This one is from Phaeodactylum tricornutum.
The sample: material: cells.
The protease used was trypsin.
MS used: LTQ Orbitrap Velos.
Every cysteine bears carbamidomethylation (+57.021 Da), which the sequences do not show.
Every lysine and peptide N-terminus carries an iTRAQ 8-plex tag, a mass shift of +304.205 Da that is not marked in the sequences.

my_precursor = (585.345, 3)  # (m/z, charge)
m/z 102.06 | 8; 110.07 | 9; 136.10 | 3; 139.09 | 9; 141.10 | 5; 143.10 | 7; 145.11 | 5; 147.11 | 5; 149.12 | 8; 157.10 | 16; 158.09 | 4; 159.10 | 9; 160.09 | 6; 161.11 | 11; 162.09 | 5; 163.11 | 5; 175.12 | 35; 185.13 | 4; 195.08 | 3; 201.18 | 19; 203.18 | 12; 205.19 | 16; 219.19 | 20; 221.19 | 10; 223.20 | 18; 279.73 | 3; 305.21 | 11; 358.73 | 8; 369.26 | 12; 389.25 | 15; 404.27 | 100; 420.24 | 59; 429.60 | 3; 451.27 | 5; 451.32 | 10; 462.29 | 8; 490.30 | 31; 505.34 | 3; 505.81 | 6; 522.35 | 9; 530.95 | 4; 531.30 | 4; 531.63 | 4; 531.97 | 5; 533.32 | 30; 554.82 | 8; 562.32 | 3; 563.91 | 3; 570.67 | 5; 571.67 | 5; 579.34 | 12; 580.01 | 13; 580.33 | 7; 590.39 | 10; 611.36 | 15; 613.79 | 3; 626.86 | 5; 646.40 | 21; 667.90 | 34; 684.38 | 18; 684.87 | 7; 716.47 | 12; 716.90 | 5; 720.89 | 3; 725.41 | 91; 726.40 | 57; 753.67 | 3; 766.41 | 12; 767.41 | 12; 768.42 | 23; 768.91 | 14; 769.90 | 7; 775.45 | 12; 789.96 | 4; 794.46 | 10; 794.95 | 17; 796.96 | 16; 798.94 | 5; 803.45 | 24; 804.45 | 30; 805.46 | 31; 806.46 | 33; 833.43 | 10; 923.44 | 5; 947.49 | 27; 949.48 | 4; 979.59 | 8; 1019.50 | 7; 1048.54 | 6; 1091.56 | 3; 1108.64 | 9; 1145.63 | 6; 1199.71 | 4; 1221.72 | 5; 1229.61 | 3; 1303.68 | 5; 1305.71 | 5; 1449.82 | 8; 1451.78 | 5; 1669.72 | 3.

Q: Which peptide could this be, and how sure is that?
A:
1. DILEGDTVKR, probability 99%

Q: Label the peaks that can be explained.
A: 102.06 -> E immonium, 158.09 -> y1-NH3, 175.12 -> y1, 404.27 -> y4²⁺, 420.24 -> b1, 490.30 -> y6²⁺, 505.34 -> a2, 533.32 -> b2, 554.82 -> y7²⁺, 579.34 -> parent-H2O³⁺, 590.39 -> y2-NH3, 611.36 -> y8²⁺, 646.40 -> b3, 667.90 -> y9²⁺, 775.45 -> b4, 947.49 -> b6, 979.59 -> y6, 1048.54 -> b7, 1108.64 -> y7, 1221.72 -> y8

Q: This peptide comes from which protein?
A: ATP synthase subunit alpha (PTTT1_LOCUS15819, A0A8J9S2W4), residues 99 to 108; the same sequence is also encoded elsewhere (other genes: 1).